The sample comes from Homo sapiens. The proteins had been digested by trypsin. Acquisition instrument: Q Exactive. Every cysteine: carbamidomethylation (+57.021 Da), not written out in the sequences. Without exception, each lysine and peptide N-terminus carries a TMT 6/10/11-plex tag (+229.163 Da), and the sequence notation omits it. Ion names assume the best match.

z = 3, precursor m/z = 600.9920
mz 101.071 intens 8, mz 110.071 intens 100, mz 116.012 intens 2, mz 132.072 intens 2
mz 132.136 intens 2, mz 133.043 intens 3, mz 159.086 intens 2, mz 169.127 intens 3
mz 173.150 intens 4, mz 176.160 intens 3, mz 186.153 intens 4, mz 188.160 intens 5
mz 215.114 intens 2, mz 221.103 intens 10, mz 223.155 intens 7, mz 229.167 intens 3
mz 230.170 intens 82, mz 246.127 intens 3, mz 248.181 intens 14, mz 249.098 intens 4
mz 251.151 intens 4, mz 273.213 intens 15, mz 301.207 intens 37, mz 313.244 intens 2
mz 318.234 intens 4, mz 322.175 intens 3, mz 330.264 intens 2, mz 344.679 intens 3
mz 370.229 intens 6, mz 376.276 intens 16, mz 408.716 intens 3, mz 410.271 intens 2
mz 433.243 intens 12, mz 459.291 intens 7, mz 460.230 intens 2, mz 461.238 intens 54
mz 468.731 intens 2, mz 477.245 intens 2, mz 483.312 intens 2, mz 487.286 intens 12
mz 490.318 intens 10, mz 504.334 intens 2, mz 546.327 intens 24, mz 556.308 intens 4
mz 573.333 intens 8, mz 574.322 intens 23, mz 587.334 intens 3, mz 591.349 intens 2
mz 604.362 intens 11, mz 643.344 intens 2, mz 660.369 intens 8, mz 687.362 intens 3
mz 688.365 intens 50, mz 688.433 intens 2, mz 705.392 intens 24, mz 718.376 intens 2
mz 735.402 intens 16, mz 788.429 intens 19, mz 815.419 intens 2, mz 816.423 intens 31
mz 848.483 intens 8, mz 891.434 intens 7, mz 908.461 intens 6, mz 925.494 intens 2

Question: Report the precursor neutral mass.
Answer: First m/z − 1.00728, then × 3: 1799.954 Da.

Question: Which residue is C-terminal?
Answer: K = lysine.

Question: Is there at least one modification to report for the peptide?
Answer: No reportable modification.

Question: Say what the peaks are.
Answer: 376.276 is y1+, 490.318 is y2+, 604.362 is y3+, 735.402 is y4+, 848.483 is y5+, 301.207 is b1+, 461.238 is b2+, 574.322 is b3+, 688.365 is b4+, 816.423 is b5+, 477.245 is b6++, 587.334 is y3-NH3+, 718.376 is y4-NH3+, 556.308 is b3-H2O+, 468.731 is b6-NH3++, 273.213 is a1+, 433.243 is a2+, 546.327 is a3+, 660.369 is a4+, 788.429 is a5+, 223.155 is HL-CO internal, 251.151 is HL internal, 101.071 is Imm-Q, 110.071 is Imm-H, 133.043 is Imm-C(cam), 230.170 is cleaved tag

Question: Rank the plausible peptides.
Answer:
1. ACINQHLMNNK, 0.99

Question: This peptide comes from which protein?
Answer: E3 ubiquitin-protein ligase RNF123 (RNF123, Q5XPI4), residues 1276 to 1286.